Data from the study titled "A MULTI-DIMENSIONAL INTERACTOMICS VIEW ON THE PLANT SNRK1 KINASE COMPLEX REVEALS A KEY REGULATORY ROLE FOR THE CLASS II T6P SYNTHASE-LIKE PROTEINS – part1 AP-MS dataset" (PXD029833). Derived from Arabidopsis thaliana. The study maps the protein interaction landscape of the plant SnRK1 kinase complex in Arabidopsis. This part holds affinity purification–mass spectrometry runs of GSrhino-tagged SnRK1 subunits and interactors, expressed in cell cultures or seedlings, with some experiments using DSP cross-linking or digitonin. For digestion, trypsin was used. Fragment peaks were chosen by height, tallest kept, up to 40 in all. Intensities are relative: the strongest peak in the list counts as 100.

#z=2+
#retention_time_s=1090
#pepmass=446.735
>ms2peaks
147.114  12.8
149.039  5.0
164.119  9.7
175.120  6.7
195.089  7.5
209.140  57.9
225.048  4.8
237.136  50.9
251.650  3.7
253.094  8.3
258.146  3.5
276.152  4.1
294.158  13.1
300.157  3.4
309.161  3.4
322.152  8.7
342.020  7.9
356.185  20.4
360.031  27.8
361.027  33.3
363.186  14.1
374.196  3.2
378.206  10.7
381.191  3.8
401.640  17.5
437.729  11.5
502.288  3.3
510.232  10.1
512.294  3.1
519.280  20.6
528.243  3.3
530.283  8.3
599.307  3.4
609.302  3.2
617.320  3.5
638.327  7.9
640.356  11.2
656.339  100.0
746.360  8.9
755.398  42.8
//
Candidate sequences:
  HVHGVSEK | very high
Modifications: none; Chemical formula: C38H61N13O12; Calculated mass: 891.4563 Da; Intensity explained: 72%; Backbone bonds with an ion: 6 of 7; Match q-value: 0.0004; Precursor neutral mass: 891.455 Da
Labelled peaks:
* 656.339 = y6+
* 209.140 = a2+
* 237.136 = b2+
* 755.398 = y7+
* 519.280 = y5+
* 356.185 = b3-H2O+
* 363.186 = y3+
* 294.158 = internal VHG
* 147.114 = y1+
* 437.729 = precursor-H2O++
* 378.206 = y7++
* 746.360 = b7+
* 530.283 = b5+
* 638.327 = y6-H2O+
* 195.089 = internal HG
* 276.152 = y2+
* 381.191 = internal HGVS
* 617.320 = b6+
* 258.146 = y2-H2O+
* 300.157 = b6-H2O++
* 309.161 = b6++
* 599.307 = b6-H2O+
* 502.288 = a5+
* 374.196 = b3+